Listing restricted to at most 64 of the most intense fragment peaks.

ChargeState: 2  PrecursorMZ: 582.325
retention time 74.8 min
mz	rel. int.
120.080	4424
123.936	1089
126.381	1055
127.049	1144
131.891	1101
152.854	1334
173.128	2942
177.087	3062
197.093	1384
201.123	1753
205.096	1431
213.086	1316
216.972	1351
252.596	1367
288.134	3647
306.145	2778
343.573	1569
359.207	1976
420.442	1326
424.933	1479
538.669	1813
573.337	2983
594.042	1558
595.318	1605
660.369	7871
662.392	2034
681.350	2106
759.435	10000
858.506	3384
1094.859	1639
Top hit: FGTVVSADVIR 99%
Elemental formula: C52H86N14O16; Monoisotopic mass: 1162.6346 Da; Backbone bonds with an ion: 5 of 10; Observed mass: 1162.635 Da; Residues the ladder does not order: F1-G2, A7-R11
Interpreted peaks:
  759.435 y7
  660.369 y6
  120.080 immonium F
  288.134 b3-H2O
  858.506 y8
  573.337 y5
  173.128 internal TV-CO
  306.145 b3
  201.123 internal TV
  205.096 b2

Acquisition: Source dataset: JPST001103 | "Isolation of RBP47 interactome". Origin (species): Arabidopsis thaliana. The study asks whether the stress granule protein TSN acts as a scaffold for stress granule composition in Arabidopsis. GFP-RBP47 protein complexes were immunoprecipitated from leaves of wild-type and tsn1 tsn2 double knockout plants under normal (23°C) or heat stress (39°C, 60 min) conditions. Free-GFP plants were the control, with two biological replicates. Sample conditions: material: leaf; extract: anti-GFP immunoprecipitate, on-bead tryptic digest. Proteolysis: trypsin. Instrument for these spectra: LTQ Orbitrap.